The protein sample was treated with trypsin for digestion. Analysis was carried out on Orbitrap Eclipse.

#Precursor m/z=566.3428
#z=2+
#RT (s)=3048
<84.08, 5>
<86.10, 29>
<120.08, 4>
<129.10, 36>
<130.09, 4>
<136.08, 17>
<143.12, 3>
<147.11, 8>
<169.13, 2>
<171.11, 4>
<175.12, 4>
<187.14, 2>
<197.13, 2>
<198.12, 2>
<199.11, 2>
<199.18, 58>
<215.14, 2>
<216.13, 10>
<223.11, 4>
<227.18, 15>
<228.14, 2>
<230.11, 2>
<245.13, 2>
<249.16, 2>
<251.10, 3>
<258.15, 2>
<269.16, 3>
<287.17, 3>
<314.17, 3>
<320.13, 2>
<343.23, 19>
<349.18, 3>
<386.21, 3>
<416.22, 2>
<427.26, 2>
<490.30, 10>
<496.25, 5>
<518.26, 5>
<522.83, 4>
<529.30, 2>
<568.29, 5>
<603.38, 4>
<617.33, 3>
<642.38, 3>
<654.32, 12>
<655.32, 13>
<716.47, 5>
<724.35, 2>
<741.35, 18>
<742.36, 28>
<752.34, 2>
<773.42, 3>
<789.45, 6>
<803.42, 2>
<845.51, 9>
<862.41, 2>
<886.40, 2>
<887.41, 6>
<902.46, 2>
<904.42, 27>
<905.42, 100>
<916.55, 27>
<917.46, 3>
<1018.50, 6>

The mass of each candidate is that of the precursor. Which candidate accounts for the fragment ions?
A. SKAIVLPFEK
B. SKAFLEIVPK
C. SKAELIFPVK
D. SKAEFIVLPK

C - SKAELIFPVK. Matched b and y ion counts: 6 for A, 8 for B, 14 for C and 8 for D.

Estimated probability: 99%
Labelled peaks: {"Imm-K-NH3": 84.08, "Imm-L/I": 86.10, "Imm-F": 120.08, "y1-H2O": 129.10, "y1-NH3": 130.09, "y1": 147.11, "b2-H2O": 198.12, "b2-NH3": 199.11, "b2": 216.13, "b3-H2O": 269.16, "b3": 287.17, "AEL internal": 314.17, "y3": 343.23, "b4": 416.22, "AELI internal": 427.26, "y4": 490.30, "y9 2+": 522.83, "b5": 529.30, "y5": 603.38, "b6": 642.38, "y6": 716.47, "b7": 789.45, "y7": 845.51, "y8": 916.55}